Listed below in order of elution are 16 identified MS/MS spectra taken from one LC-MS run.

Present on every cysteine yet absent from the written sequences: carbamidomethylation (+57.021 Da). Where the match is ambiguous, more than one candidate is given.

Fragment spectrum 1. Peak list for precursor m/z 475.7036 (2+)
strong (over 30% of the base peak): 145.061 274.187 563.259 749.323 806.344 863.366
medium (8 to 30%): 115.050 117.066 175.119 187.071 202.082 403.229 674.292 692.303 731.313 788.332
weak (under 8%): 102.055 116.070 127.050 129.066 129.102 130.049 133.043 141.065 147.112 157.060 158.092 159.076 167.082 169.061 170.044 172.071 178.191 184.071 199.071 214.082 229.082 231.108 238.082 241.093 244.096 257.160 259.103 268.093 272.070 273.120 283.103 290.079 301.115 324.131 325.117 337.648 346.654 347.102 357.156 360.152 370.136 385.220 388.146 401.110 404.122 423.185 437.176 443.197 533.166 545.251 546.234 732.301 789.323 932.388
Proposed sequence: SGGGECEVR (near certain)
Mods: only the fixed ones
Formula: C35H59N13O16S
Theoretical neutral mass: 949.3923 Da
Error: +0.3 ppm
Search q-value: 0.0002
Neutral mass: 949.393 Da
Stretches of unproven order: none
Fragment assignments: imm E at 102.055, internal-GG at 115.050, a2 at 117.066, b2-H2O at 127.050, imm C(cam) at 133.043, b2 at 145.061, y1-NH3 at 158.092, internal-GE-CO at 159.076, internal-GE-H2O at 169.061, internal-GGG at 172.071, y1 at 175.119, b3-H2O at 184.071, internal-GE at 187.071, b3 at 202.082, a4 at 231.108, b4-H2O at 241.093, y2-NH3 at 257.160, b4 at 259.103, internal-EC-H2O at 272.070, y2 at 274.187, internal-EC at 290.079, internal-GGGE at 301.115, y5-H2O²⁺ at 337.648, y5²⁺ at 346.654, internal-GEC at 347.102, a5 at 360.152, b5-H2O at 370.136, y3-H2O at 385.220, b5 at 388.146, y3 at 403.229, internal-GGEC at 404.122, y8-H2O²⁺ at 423.185, y4-H2O at 545.251, y4-NH3 at 546.234, y4 at 563.259, y5-H2O at 674.292, y5 at 692.303, y6-H2O at 731.313, y6-NH3 at 732.301, y6 at 749.323, y7-H2O at 788.332, y7-NH3 at 789.323, y7 at 806.344, y8 at 863.366

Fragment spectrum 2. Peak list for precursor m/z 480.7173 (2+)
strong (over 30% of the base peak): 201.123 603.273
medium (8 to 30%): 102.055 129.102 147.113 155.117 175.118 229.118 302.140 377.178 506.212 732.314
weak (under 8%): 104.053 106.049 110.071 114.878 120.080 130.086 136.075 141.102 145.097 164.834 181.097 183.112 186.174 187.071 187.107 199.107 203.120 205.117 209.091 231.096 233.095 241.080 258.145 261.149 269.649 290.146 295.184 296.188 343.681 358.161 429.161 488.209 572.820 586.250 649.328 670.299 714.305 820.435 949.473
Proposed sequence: DLEPESDR (near certain)
Mods: none
Formula: C38H61N11O18
Theoretical neutral mass: 959.4196 Da
Error: +0.5 ppm
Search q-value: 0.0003
Neutral mass: 959.420 Da
Stretches of unproven order: D1-L2, P4-E5
Fragment assignments: imm E at 102.055, y1 at 175.118, a2 at 201.123, b2 at 229.118, y2 at 290.146, y5²⁺ at 302.140, b3 at 358.161, y3 at 377.178, internal-PESD at 429.161, y4-H2O at 488.209, y5-NH3 at 586.250, y5 at 603.273, y6-H2O at 714.305, y6 at 732.314

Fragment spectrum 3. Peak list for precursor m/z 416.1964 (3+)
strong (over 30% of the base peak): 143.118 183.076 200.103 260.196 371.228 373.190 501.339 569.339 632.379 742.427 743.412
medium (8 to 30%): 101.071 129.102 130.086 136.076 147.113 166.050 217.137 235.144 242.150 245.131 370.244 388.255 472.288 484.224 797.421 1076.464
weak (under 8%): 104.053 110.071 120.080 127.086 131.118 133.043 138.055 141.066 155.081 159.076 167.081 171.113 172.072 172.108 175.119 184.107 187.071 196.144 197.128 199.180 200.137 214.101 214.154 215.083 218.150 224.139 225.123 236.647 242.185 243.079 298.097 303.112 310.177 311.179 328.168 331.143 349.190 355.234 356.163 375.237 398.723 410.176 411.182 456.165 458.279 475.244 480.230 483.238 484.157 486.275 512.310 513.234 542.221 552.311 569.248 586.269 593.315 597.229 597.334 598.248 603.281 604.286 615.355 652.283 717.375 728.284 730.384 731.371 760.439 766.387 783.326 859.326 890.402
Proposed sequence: GLGECHLMMAK (very likely)
Mods: only the fixed ones
Formula: C51H87N15O15S3
Theoretical neutral mass: 1245.5668 Da
Error: +0.4 ppm
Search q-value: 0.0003
Neutral mass: 1245.567 Da
Stretches of unproven order: G1-L2, G3-E4, C5-H6
Fragment assignments: imm M at 104.053, imm H at 110.071, y1-H2O at 129.102, y1-NH3 at 130.086, imm C(cam) at 133.043, a2 at 143.118, y1 at 147.113, b2 at 171.113, a3 at 200.137, y2 at 218.150, y3 at 349.190, y4 at 480.230, y10-H2O²⁺ at 586.269, y5 at 593.315, y7 at 890.402, y9 at 1076.464

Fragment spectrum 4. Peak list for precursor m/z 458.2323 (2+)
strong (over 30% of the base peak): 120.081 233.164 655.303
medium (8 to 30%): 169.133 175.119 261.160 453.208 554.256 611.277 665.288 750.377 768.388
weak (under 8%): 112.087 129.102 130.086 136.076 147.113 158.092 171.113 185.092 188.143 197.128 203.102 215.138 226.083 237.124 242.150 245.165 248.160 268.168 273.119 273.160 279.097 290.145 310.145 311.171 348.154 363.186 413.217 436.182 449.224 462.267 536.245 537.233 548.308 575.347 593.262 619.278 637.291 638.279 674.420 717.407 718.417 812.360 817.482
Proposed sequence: FLTTYDR (near certain)
Mods: none
Formula: C42H62N10O13
Theoretical neutral mass: 914.4498 Da
Error: +0.3 ppm
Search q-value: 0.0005
Neutral mass: 914.450 Da
Stretches of unproven order: none
Fragment assignments: imm R-NH3 at 112.087, imm F at 120.081, imm Y at 136.076, y1-NH3 at 158.092, y1 at 175.119, internal-TT-H2O at 185.092, internal-LT-H2O at 197.128, internal-TT at 203.102, internal-LT at 215.138, a2 at 233.164, b2 at 261.160, y2-NH3 at 273.119, internal-YD at 279.097, y2 at 290.145, y3-NH3 at 436.182, precursor-H2O²⁺ at 449.224, y3 at 453.208, y4-H2O at 536.245, y4-NH3 at 537.233, y4 at 554.256, y5-H2O at 637.291, y5-NH3 at 638.279, y5 at 655.303, y6-H2O at 750.377, y6 at 768.388

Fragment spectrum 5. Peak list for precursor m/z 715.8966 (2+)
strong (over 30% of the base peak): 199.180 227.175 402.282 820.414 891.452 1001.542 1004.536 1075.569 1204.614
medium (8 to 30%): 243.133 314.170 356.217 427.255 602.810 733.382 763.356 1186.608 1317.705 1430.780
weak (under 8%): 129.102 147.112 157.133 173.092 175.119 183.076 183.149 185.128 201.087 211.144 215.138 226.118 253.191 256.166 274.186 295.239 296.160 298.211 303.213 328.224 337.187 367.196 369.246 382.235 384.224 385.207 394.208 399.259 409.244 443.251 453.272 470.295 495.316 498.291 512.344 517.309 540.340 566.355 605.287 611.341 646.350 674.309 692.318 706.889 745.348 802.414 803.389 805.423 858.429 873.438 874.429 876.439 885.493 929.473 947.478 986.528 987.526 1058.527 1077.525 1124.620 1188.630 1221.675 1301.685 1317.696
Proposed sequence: ILEALASSEDVRK (near certain)
Mods: none
Formula: C61H107N17O22
Theoretical neutral mass: 1429.7777 Da
Error: +0.7 ppm
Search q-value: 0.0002
Neutral mass: 1429.779 Da
Stretches of unproven order: none
Fragment assignments: y1-H2O at 129.102, y1 at 147.112, internal-AL-CO at 157.133, internal-EA-CO at 173.092, internal-EA-H2O at 183.076, internal-AL at 185.128, a2 at 199.180, internal-EA at 201.087, internal-LE-CO at 215.138, b2 at 227.175, internal-LE at 243.133, internal-ALA at 256.166, internal-LEA-H2O at 296.160, y2 at 303.213, internal-LEA at 314.170, a3 at 328.224, b3 at 356.217, y6²⁺ at 367.196, internal-EALA at 385.207, a4 at 399.259, y3 at 402.282, b4-H2O at 409.244, b4 at 427.255, a5 at 512.344, y4 at 517.309, b5 at 540.340, y11²⁺ at 602.810, y5 at 646.350, precursor-H2O²⁺ at 706.889, y6 at 733.382, y7-NH3 at 803.389, y7 at 820.414, y8-H2O at 873.438, y8-NH3 at 874.429, y8 at 891.452, y9-H2O at 986.528, y9-H2O isotope at 987.526, y9 at 1004.536, y10 at 1075.569, y11-H2O at 1186.608, y11 at 1204.614, y12 at 1317.705, precursor at 1430.780

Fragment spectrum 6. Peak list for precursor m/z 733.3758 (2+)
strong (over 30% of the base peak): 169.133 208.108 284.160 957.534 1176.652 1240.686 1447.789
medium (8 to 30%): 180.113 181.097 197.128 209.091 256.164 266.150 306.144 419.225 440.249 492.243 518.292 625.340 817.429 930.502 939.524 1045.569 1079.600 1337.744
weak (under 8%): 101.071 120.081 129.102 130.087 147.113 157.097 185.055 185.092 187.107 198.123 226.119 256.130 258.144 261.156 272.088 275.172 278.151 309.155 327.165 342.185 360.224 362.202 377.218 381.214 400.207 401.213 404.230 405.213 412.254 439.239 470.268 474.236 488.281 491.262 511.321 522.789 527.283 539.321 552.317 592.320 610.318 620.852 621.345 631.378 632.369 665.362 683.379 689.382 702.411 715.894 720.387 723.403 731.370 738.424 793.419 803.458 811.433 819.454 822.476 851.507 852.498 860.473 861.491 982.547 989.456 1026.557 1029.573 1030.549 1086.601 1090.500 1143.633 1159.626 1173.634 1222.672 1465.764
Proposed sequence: DSSPPMLLHQVNK (very likely)
Mods: none
Formula: C63H104N18O20S
Theoretical neutral mass: 1464.7395 Da
Error: -1.7 ppm
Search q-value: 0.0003
Neutral mass: 1464.737 Da
Stretches of unproven order: D1-S3
Fragment assignments: imm Q at 101.071, y1-H2O at 129.102, y1-NH3 at 130.087, y1 at 147.113, b2-H2O at 185.055, y2 at 261.156, b3-H2O at 272.088, y3 at 360.224, y4-H2O at 470.268, y4 at 488.281, y5 at 625.340, y6 at 738.424, y7 at 851.507, y8 at 982.547, y9 at 1079.600, y10-NH3 at 1159.626, y10 at 1176.652

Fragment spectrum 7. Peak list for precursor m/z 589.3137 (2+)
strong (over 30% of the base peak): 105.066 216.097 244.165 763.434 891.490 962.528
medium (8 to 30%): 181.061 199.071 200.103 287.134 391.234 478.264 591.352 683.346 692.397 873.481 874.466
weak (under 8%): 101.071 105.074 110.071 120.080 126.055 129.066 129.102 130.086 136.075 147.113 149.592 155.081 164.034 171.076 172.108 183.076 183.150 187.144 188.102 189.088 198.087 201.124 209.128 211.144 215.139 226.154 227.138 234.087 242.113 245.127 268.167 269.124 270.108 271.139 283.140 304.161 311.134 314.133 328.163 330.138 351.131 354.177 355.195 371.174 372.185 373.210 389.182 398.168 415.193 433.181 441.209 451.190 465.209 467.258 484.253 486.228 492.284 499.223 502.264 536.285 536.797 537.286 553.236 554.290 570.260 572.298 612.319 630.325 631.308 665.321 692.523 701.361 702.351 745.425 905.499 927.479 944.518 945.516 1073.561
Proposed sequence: SQAQATISFPK (near certain)
Mods: none
Formula: C52H84N14O17
Theoretical neutral mass: 1176.6139 Da
Error: -0.9 ppm
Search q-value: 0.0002
Neutral mass: 1176.613 Da
Stretches of unproven order: S1-Q2
Fragment assignments: imm Q at 101.071, imm F at 120.080, y1-H2O at 129.102, y1-NH3 at 130.086, y1 at 147.113, internal-QA-CO at 172.108, internal-TI-CO at 187.144, a2 at 188.102, b2-H2O at 198.087, b2-NH3 at 199.071, internal-QA at 200.103, internal-IS at 201.124, internal-TI at 215.139, b2 at 216.097, y2-H2O at 226.154, y2-NH3 at 227.138, y2 at 244.165, internal-FP at 245.127, b3-H2O at 269.124, b3-NH3 at 270.108, internal-AQA at 271.139, b3 at 287.134, internal-QAQ at 328.163, internal-AQAT at 372.185, internal-ATIS at 373.210, y3 at 391.234, b4-NH3 at 398.168, b4 at 415.193, y4 at 478.264, b5 at 486.228, y10-H2O²⁺ at 536.797, y10-NH3²⁺ at 537.286, y5 at 591.352, y6 at 692.397, y7-H2O at 745.425, y7 at 763.434, y8-H2O at 873.481, y8-NH3 at 874.466, y8 at 891.490, y9-H2O at 944.518, y9-H2O isotope at 945.516, y9 at 962.528, y10-NH3 at 1073.561

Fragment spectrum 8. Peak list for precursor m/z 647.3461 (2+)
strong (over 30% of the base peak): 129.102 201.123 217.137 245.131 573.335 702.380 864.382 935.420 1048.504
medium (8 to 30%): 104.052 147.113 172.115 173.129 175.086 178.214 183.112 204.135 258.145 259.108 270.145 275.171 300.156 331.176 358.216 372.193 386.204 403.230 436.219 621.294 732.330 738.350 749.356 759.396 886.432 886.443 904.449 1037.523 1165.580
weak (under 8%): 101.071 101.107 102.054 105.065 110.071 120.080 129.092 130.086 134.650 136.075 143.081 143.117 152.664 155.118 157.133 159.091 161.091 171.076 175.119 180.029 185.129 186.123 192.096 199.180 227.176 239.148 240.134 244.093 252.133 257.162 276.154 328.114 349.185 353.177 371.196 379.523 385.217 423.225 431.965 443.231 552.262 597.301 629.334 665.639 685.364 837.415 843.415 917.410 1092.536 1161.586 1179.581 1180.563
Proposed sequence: KQSIVWEFEK (very likely)
Mods: none
Formula: C61H92N14O17
Theoretical neutral mass: 1292.6765 Da
Error: +0.9 ppm
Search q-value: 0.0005
Neutral mass: 1292.678 Da
Stretches of unproven order: S3-I4
Fragment assignments: imm Q at 101.071, a1 at 101.107, imm E at 102.054, imm F at 120.080, y1-H2O at 129.102, y1-NH3 at 130.086, y1 at 147.113, imm W at 159.091, b2-H2O at 239.148, b2-NH3 at 240.134, b2 at 257.162, y2-H2O at 258.145, y2 at 276.154, y3 at 423.225, y4 at 552.262, y5 at 738.350, y6 at 837.415, y8 at 1037.523, y9 at 1165.580

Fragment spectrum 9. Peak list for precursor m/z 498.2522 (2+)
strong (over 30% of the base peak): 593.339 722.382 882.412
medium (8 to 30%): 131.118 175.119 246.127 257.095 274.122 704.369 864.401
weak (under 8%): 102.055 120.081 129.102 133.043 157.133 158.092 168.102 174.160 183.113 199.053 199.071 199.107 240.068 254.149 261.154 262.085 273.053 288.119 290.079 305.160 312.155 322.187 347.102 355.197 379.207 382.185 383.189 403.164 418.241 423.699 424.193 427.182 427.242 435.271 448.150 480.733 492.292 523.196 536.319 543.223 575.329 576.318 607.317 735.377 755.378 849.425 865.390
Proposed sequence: LCEGTLFR (near certain)
Mods: only the fixed ones
Formula: C43H70N12O13S
Theoretical neutral mass: 994.4906 Da
Error: -0.8 ppm
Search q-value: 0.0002
Neutral mass: 994.490 Da
Stretches of unproven order: none
Fragment assignments: imm E at 102.055, imm F at 120.081, imm C(cam) at 133.043, y1-NH3 at 158.092, y1 at 175.119, a2 at 246.127, internal-CE-CO at 262.085, b2 at 274.122, internal-EGT at 288.119, internal-CE at 290.079, y2-NH3 at 305.160, y2 at 322.187, internal-CEG at 347.102, b3 at 403.164, y3-NH3 at 418.241, y3 at 435.271, internal-CEGT at 448.150, y4 at 536.319, b5-H2O at 543.223, y5-H2O at 575.329, y5-NH3 at 576.318, y5 at 593.339, y6-H2O at 704.369, y6 at 722.382, y7-H2O at 864.401, y7-NH3 at 865.390, y7 at 882.412
Apparently also in the isolation window: FNQDLGFR, 2+, precursor 498.75. Ions: y3 at 379.207, y4 at 492.292, y5 at 607.317, y6 at 735.377, y7 at 849.425

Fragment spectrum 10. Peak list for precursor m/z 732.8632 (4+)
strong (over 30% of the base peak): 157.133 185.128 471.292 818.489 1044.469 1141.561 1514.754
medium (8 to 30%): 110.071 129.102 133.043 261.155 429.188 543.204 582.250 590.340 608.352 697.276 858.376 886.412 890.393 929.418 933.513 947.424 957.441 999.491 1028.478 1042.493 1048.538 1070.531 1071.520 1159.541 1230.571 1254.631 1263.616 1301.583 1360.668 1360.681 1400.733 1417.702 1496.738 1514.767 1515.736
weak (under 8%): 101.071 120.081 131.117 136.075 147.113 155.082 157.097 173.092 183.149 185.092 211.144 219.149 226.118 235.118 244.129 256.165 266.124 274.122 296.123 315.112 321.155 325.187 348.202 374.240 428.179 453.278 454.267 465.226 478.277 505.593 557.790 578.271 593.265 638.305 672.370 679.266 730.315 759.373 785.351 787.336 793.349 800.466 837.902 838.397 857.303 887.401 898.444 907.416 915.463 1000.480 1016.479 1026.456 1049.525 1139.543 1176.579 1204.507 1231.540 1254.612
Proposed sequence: LAATEQYHQVLCPGPSQDDPLHPLNK (near certain)
Mods: only the fixed ones
Formula: C128H198N36O41S
Theoretical neutral mass: 2927.4236 Da
Error: +0.0 ppm
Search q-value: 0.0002
Neutral mass: 2927.424 Da
Stretches of unproven order: L1-A2, T4-Q9, P15-Q17, P20-L21
Fragment assignments: imm Q at 101.071, imm H at 110.071, y1-H2O at 129.102, imm C(cam) at 133.043, imm Y at 136.075, y1 at 147.113, internal-PG at 155.082, internal-PS-CO at 157.097, a2 at 157.133, internal-AT at 173.092, internal-PL-CO at 183.149, internal-PS at 185.092, b2 at 185.128, internal-PL at 211.144, internal-HP at 235.118, y2-NH3 at 244.129, b3 at 256.165, y2 at 261.155, internal-HQ at 266.124, internal-LC at 274.122, internal-CPG at 315.112, internal-PLN at 325.187, internal-PLH at 348.202, y3 at 374.240, internal-PSQD at 428.179, internal-QYH at 429.188, y4-H2O at 453.278, y4-NH3 at 454.267, y4 at 471.292, internal-HQVL at 478.277, y14³⁺ at 505.593, internal-PSQDD at 543.204, internal-PGPSQD at 582.250, y5 at 608.352, y7 at 818.489, y15²⁺ at 837.902, y15²⁺ isotope at 838.397, y8 at 933.513, y18-NH3²⁺ at 999.491, b9 at 1042.493, y9 at 1048.538, b10 at 1141.561, y12 at 1360.681, y13 at 1417.702, y14-H2O at 1496.738, y14 at 1514.754

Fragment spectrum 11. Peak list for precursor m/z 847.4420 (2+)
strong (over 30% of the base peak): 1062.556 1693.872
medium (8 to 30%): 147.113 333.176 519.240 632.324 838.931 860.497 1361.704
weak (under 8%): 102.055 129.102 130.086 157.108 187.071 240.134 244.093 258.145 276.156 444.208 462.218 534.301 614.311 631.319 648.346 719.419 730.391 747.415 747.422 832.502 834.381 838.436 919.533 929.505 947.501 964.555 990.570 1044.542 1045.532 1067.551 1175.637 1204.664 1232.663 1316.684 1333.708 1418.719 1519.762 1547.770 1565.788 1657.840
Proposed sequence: RYTLNVLSDLGEGEK (near certain)
Mods: none
Formula: C73H120N20O26
Theoretical neutral mass: 1692.8683 Da
Error: +0.7 ppm
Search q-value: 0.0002
Neutral mass: 1692.869 Da
Stretches of unproven order: R1-L4, S8-D9
Fragment assignments: imm E at 102.055, y1-H2O at 129.102, y1-NH3 at 130.086, y1 at 147.113, internal-GE at 187.071, internal-GEG at 244.093, y2-H2O at 258.145, y2 at 276.156, y3 at 333.176, y4-H2O at 444.208, y4 at 462.218, y5 at 519.240, b4 at 534.301, y6-H2O at 614.311, b5-NH3 at 631.319, y6 at 632.324, b5 at 648.346, a6 at 719.419, b6-NH3 at 730.391, b6 at 747.415, a7 at 832.502, y8 at 834.381, precursor-H2O²⁺ at 838.436, precursor-NH3²⁺ at 838.931, b7 at 860.497, b9-H2O at 1044.542, b9-NH3 at 1045.532, b9 at 1062.556, b10 at 1175.637, a11 at 1204.664, b11 at 1232.663, a12 at 1333.708, b12 at 1361.704, b13 at 1418.719, y14-H2O at 1519.762, b14 at 1547.770, precursor at 1693.872

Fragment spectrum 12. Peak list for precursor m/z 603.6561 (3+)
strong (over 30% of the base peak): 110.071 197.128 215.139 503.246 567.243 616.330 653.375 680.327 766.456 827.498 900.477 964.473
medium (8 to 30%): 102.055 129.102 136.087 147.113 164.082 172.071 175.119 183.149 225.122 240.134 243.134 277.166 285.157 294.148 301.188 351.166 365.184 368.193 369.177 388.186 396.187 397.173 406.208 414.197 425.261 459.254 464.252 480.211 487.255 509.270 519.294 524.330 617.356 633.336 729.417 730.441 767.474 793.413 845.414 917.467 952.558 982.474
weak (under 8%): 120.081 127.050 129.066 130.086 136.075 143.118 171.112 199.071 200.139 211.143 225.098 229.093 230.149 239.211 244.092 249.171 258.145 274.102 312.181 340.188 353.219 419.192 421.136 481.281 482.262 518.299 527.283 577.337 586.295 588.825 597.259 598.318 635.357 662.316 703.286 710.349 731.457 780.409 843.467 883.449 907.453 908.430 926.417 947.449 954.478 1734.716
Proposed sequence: ENKDQLESVLEVLHR (near certain)
Mods: none
Formula: C77H129N23O27
Theoretical neutral mass: 1807.9428 Da
Error: +2.0 ppm
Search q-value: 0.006
Neutral mass: 1807.946 Da
Stretches of unproven order: E1-N2, K3-E7, S8-V9
Fragment assignments: a1 at 102.055, imm H at 110.071, y1 at 175.119, b2 at 244.092, y2 at 312.181, y3 at 425.261, y4 at 524.330, b5-H2O at 597.259, y5-H2O at 635.357, y5 at 653.375, b6-H2O at 710.349, y6 at 766.456, b8-H2O at 926.417, y8 at 952.558

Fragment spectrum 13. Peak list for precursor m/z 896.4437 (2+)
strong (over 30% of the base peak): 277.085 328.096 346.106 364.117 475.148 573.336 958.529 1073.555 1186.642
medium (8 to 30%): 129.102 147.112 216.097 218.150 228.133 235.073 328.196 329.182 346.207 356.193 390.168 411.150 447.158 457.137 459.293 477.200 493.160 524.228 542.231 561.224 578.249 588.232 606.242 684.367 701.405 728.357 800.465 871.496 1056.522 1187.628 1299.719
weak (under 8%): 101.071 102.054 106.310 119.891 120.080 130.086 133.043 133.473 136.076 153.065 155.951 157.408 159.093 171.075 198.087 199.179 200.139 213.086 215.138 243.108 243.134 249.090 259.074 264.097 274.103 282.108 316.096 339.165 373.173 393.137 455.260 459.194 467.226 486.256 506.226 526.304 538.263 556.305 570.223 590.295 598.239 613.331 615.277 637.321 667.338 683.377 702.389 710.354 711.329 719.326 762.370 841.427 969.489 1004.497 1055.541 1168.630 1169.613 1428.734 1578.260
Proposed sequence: ESM[+15.9949]ELLDSAVQNLQAK (very likely)
Mods: oxidation on M3
Formula: C74H126N20O29S
Theoretical neutral mass: 1790.8720 Da
Error: +0.5 ppm
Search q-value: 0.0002
Neutral mass: 1790.873 Da
Stretches of unproven order: E1-M3, V10-Q11
Fragment assignments: imm Q at 101.071, a1 at 102.054, y1-H2O at 129.102, y1-NH3 at 130.086, y1 at 147.112, y2-H2O at 200.139, internal-EL-CO at 215.138, y2 at 218.150, internal-VQ at 228.133, internal-SM[+15.9949] at 235.073, internal-QN at 243.108, internal-EL at 243.134, internal-M[+15.9949]E-CO at 249.090, internal-M[+15.9949]E-H2O at 259.074, internal-DSA at 274.103, internal-M[+15.9949]E at 277.085, y3-H2O at 328.196, y3-NH3 at 329.182, b3-H2O at 346.106, y3 at 346.207, internal-QNL at 356.193, b3 at 364.117, internal-DSAV at 373.173, internal-M[+15.9949]EL at 390.168, internal-VQNL at 455.260, y4 at 459.293, b4-H2O at 475.148, internal-SM[+15.9949]EL at 477.200, b4 at 493.160, y5-NH3 at 556.305, y5 at 573.336, a5 at 578.249, b5-H2O at 588.232, b5 at 606.242, y6-NH3 at 684.367, b6 at 719.326, y7 at 800.465, y8 at 871.496, y9 at 958.529, y10-H2O at 1055.541, y10-NH3 at 1056.522, y10 at 1073.555, y11-H2O at 1168.630, y11-NH3 at 1169.613, y11 at 1186.642, y12 at 1299.719

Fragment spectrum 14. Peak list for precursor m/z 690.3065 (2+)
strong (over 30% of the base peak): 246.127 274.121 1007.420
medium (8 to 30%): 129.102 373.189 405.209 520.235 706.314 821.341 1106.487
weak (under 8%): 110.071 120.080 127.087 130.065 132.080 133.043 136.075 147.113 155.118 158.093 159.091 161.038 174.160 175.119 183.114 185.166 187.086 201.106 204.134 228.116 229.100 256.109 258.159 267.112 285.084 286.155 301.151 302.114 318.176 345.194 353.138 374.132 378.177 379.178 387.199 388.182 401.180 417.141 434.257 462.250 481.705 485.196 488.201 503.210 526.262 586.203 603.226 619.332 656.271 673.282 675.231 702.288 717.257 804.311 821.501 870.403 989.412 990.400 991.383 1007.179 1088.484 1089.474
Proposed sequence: CIVWDWDSNGK (near certain)
Mods: only the fixed ones
Formula: C61H86N16O19S
Theoretical neutral mass: 1378.5976 Da
Error: +0.6 ppm
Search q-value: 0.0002
Neutral mass: 1378.598 Da
Stretches of unproven order: C1-I2
Fragment assignments: y1-H2O at 129.102, a1 at 133.043, y1 at 147.113, imm W at 159.091, y2 at 204.134, a2 at 246.127, b2-H2O at 256.109, internal-VW-CO at 258.159, b2 at 274.121, internal-VW at 286.155, y3-NH3 at 301.151, internal-WD at 302.114, y3 at 318.176, a3 at 345.194, b3 at 373.189, internal-DSNG at 374.132, y4-H2O at 387.199, y4-NH3 at 388.182, internal-VWD at 401.180, y4 at 405.209, internal-DWD at 417.141, y5-NH3 at 503.210, y5 at 520.235, y6 at 706.314, y7-NH3 at 804.311, y7 at 821.341, y8-H2O at 989.412, y8-NH3 at 990.400, y8 at 1007.420, y9-H2O at 1088.484, y9 at 1106.487

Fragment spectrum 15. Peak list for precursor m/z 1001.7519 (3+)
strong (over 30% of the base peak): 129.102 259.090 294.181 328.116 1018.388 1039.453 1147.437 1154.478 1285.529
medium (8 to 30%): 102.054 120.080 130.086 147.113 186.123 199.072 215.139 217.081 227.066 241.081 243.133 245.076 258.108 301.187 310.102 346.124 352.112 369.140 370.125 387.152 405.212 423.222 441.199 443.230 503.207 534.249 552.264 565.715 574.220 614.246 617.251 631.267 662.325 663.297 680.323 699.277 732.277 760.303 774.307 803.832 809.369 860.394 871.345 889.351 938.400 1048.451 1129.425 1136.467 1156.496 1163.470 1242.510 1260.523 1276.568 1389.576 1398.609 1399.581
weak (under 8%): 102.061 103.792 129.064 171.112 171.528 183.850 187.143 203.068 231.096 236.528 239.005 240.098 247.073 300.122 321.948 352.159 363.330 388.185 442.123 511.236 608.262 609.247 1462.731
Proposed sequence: DSGKDQEEEEIEDTLMDTEEQEEFK (near certain)
Mods: none
Formula: C122H187N29O57S
Theoretical neutral mass: 3002.2346 Da
Error: -0.3 ppm
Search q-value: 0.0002
Neutral mass: 3002.234 Da
Stretches of unproven order: D1-S2, G3-K4, D13-T14
Fragment assignments: imm E at 102.054, imm F at 120.080, y1-H2O at 129.102, y1-NH3 at 130.086, y1 at 147.113, internal-GK at 186.123, internal-TL-CO at 187.143, internal-DT-H2O at 199.072, b2 at 203.068, internal-TL at 215.139, internal-DT at 217.081, internal-ED-H2O at 227.066, internal-TE at 231.096, internal-QE-H2O at 240.098, internal-EE-H2O at 241.081, internal-EI at 243.133, internal-ED at 245.076, internal-MD at 247.073, internal-QE at 258.108, internal-EE at 259.090, y2 at 294.181, internal-EDT-H2O at 328.116, internal-EDT at 346.124, internal-QEE-H2O at 369.140, internal-QEE at 387.152, b4 at 388.185, y3-H2O at 405.212, y3 at 423.222, b5 at 503.207, y8-H2O²⁺ at 511.236, y4-H2O at 534.249, y4 at 552.264, b10-NH3²⁺ at 565.715, b10²⁺ at 574.220, b6-NH3 at 614.246, b6 at 631.267, y5-H2O at 662.325, y5-NH3 at 663.297, y5 at 680.323, b7 at 760.303, y6 at 809.369, b8-H2O at 871.345, b8 at 889.351, y7 at 938.400, b9 at 1018.388, y8 at 1039.453, b10-H2O at 1129.425, y9-H2O at 1136.467, b10 at 1147.437, y9 at 1154.478, b11-H2O at 1242.510, b11 at 1260.523, y10 at 1285.529, b12 at 1389.576, y11 at 1398.609

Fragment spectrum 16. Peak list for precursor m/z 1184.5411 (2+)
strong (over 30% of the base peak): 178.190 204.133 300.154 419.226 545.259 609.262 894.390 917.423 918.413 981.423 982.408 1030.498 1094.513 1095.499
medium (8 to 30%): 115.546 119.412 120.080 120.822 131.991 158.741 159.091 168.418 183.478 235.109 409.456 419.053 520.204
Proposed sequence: LADFWGNNNEILSGLDM[+15.9949]EEGK (very likely)
Mods: oxidation on M17
Formula: C102H154N26O37S
Theoretical neutral mass: 2367.0689 Da
Error: -0.5 ppm
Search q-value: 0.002
Neutral mass: 2367.068 Da
Stretches of unproven order: L1-D3, F4-N8, N9-I11, G14-D16, M17-E19, G20-K21
Fragment assignments: imm F at 120.080, imm W at 159.091, y2 at 204.133, b3 at 300.154, y5-CH4SO at 545.259, y5 at 609.262, y8 at 894.390, y9-CH4SO at 917.423, b8 at 918.413, y9 at 981.423, y10 at 1094.513

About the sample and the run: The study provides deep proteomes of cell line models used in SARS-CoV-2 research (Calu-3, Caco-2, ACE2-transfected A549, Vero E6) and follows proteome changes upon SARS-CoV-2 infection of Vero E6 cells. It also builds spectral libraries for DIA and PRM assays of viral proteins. The sample: material: cells. Protein digestion was performed with trypsin. Acquisition was done on Orbitrap Fusion Lumos.